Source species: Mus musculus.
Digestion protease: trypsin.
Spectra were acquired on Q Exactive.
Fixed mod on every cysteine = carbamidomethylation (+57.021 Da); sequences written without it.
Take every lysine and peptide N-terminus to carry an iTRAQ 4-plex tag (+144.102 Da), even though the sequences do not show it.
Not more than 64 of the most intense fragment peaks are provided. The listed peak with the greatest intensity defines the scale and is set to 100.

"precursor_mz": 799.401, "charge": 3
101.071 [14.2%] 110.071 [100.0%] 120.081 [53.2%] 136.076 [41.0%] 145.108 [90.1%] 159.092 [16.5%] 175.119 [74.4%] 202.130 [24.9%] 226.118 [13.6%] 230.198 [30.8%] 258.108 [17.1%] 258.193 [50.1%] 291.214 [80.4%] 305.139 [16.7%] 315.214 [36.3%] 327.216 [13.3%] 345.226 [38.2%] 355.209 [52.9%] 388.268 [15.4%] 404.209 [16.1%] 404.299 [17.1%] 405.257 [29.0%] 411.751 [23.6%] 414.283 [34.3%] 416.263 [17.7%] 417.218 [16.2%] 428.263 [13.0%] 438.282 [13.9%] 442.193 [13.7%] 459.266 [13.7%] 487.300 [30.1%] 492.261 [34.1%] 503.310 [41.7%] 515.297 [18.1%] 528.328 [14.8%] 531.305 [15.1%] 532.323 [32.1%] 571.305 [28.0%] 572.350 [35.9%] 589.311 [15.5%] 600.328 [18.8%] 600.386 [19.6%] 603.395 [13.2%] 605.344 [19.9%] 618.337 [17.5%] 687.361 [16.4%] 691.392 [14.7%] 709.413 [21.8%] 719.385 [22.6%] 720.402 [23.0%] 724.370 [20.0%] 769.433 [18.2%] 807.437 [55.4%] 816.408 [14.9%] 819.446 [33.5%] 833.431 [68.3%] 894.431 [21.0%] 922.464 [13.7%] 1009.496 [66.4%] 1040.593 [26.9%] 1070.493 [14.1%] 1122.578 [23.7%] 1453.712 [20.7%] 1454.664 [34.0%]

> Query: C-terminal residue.
Arginine, R.

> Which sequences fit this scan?
ISM[Oxidation]INNPSQEISDSSTPIFR [confident]

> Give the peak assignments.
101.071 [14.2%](Imm-Q) 110.071 [100.0%](n/a) 120.081 [53.2%](Imm-F) 136.076 [41.0%](n/a) 145.108 [90.1%](cleaved tag) 159.092 [16.5%](n/a) 175.119 [74.4%](y1) 202.130 [24.9%](n/a) 226.118 [13.6%](n/a) 230.198 [30.8%](a1) 258.108 [17.1%](n/a) 258.193 [50.1%](b1) 291.214 [80.4%](n/a) 305.139 [16.7%](n/a) 315.214 [36.3%](n/a) 327.216 [13.3%](b2-H2O) 345.226 [38.2%](b2) 355.209 [52.9%](n/a) 388.268 [15.4%](n/a) 404.209 [16.1%](n/a) 404.299 [17.1%](n/a) 405.257 [29.0%](n/a) 411.751 [23.6%](n/a) 414.283 [34.3%](n/a) 416.263 [17.7%](n/a) 417.218 [16.2%](n/a) 428.263 [13.0%](b3-CH4SO) 438.282 [13.9%](n/a) 442.193 [13.7%](internal PSQE) 459.266 [13.7%](n/a) 487.300 [30.1%](n/a) 492.261 [34.1%](b3) 503.310 [41.7%](n/a) 515.297 [18.1%](y4-NH3) 528.328 [14.8%](n/a) 531.305 [15.1%](n/a) 532.323 [32.1%](y4) 571.305 [28.0%](n/a) 572.350 [35.9%](n/a) 589.311 [15.5%](n/a) 600.328 [18.8%](n/a) 600.386 [19.6%](n/a) 603.395 [13.2%](n/a) 605.344 [19.9%](b4) 618.337 [17.5%](n/a) 687.361 [16.4%](n/a) 691.392 [14.7%](a5) 709.413 [21.8%](n/a) 719.385 [22.6%](b5) 720.402 [23.0%](y6) 724.370 [20.0%](n/a) 769.433 [18.2%](b6-CH4SO) 807.437 [55.4%](y7) 816.408 [14.9%](b6-NH3) 819.446 [33.5%](n/a) 833.431 [68.3%](b6) 894.431 [21.0%](n/a) 922.464 [13.7%](y8) 1009.496 [66.4%](y9) 1040.593 [26.9%](n/a) 1070.493 [14.1%](n/a) 1122.578 [23.7%](y10) 1453.712 [20.7%](n/a) 1454.664 [34.0%](n/a)